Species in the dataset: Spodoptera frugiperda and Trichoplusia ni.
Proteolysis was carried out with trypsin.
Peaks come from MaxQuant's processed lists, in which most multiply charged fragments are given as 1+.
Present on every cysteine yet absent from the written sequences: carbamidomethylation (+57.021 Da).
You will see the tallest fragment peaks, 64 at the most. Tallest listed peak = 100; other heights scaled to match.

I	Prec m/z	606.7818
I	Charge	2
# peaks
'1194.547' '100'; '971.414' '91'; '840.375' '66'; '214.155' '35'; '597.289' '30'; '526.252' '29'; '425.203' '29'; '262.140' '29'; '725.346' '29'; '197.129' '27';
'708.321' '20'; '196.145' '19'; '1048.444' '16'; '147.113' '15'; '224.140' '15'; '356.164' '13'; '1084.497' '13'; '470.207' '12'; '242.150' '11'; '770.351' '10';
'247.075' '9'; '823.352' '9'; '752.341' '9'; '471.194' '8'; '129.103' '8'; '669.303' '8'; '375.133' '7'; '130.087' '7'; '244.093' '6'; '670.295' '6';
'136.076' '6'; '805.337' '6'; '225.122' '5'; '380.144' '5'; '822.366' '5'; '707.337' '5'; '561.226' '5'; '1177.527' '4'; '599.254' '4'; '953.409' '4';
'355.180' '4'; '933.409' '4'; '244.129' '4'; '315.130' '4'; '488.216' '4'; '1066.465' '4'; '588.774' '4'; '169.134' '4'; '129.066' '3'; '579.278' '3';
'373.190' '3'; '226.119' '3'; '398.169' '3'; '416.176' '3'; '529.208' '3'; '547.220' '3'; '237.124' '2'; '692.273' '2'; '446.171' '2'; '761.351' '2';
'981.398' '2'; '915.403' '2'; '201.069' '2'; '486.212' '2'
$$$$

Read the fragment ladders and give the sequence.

Precursor m/z 606.7818 at 2+ works out to 1211.549 Da neutral mass.

y ions in order from the C-terminus, measured from water plus a proton (19.018):
y1 147.113: +128.095 = K
y2 262.140: +115.027 = D
y3 425.203: +163.063 = Y
y4 526.252: +101.049 = T
y5 597.289: +71.037 = A
y6 725.346: +128.057 = Q
y7 840.375: +115.029 = D
y8 971.414: +131.039 = M
y9 1084.497: +113.083 = L/I
How far from the last y ion to MH+? 128.06 = Q

b ions, from the N-terminus, starting at a proton (1.007):
b2 242.150: +241.143 = a gap that could be L/I + Q
b3 373.190: +131.040 = M
b4 488.216: +115.026 = D

The peptide comes out as QLMDQATYDK, calculated mass 1211.549 Da. These steps cannot tell L from I.

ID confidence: confident, 99%
Fragment matches:
971.41 y8
840.38 y7
214.16 a2
597.29 y5
526.25 y4
425.20 y3
262.14 y2
725.35 y6
708.32 y6-NH3
1048.44 b9-H2O
147.11 y1
224.14 b2-H2O
356.16 b3-NH3
1084.50 y9
470.21 b4-H2O
242.15 b2
770.35 b7-H2O
247.08 MD internal
823.35 y7-NH3
471.19 b4-NH3
129.10 y1-H2O
669.30 b6-H2O
375.13 MDQ internal
130.09 y1-NH3
244.09 DQ internal
136.08 imm(Y)
225.12 b2-NH3
380.14 TYD internal
822.37 y7-H2O
707.34 y6-H2O
599.25 b5-NH3
953.41 y8-H2O
355.18 b3-H2O
933.41 b8-H2O
244.13 y2-H2O
315.13 DQA internal
488.22 b4
579.28 y5-H2O
373.19 b3
416.18 DQAT internal
446.17 MDQA internal
486.21 y8(2+)